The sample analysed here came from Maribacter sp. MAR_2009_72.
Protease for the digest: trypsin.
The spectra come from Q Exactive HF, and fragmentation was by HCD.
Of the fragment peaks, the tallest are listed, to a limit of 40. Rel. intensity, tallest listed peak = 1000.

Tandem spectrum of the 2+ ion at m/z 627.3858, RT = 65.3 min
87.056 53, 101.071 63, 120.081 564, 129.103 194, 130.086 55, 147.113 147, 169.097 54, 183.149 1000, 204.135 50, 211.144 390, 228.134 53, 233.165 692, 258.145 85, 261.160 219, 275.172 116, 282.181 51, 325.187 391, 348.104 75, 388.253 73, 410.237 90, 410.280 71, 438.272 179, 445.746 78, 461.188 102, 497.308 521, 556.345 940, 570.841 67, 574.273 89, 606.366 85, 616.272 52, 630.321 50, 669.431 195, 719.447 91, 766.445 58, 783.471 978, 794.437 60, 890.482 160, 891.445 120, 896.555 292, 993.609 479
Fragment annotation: y1 (147.113), y2 (275.172), y3 (388.253), y5 (556.345), y6 (669.431), y7 (783.471), y8 (896.555), y9 (993.609), y9^2+ (497.308), y10^2+ (570.841), b2 (261.160), y1-H2O (129.103), y1-NH3 (130.086), y2-NH3 (258.145), y7-NH3 (766.445), a2 (233.165), internal PA (169.097), internal PI-CO (183.149), internal PI (211.144), internal IN (228.134), internal LPA (282.181), internal PIN (325.187), internal PALQ (410.237), internal PINL (438.272), N immonium (87.056), Q immonium (101.071), F immonium (120.081)
Best candidate: IFPINLPALQK
Estimated confidence: 0.99
Lower-ranked matches: nothing close
PTMs: none
Calculated mass: 1252.7543 Da
Mass error: +2.2 ppm
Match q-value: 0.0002
Residues whose order the peaks leave open: P7-A8